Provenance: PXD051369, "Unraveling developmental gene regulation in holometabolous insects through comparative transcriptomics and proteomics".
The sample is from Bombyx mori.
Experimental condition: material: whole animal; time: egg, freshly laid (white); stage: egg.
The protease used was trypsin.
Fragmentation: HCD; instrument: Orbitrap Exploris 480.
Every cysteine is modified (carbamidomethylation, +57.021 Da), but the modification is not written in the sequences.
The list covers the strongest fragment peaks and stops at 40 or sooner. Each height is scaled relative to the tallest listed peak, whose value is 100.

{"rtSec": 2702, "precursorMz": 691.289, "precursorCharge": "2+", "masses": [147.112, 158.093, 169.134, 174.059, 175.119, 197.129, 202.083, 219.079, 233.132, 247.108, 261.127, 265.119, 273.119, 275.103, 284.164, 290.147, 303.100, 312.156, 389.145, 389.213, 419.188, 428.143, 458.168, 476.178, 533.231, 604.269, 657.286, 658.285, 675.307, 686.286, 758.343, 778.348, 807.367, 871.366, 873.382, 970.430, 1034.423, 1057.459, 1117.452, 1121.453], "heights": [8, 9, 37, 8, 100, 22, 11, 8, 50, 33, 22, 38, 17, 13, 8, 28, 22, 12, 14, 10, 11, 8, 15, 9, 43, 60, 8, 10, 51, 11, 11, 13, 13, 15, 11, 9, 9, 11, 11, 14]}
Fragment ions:
* 147.112 = y1 +K
* 686.286 = y5
* 871.366 = y7 +GQ
* 1034.423 = y8 +Y
* 1121.453 = y9 +S
* 261.127 = b2 +M(+15.99)L
* 807.367 = y7-CH4SO
* 970.430 = y8-CH4SO
* 1057.459 = y9-CH4SO
* 197.129 = b2-CH4SO
* 233.132 = a2
Top hit: M(+15.99)LSYGQYNM(+15.99)DK
Assignment confidence: 0.99
PTMs: oxidation on M1 and oxidation on M9 | Calculated monoisotopic mass: 1380.5690 Da | Bonds covered: 5 of 10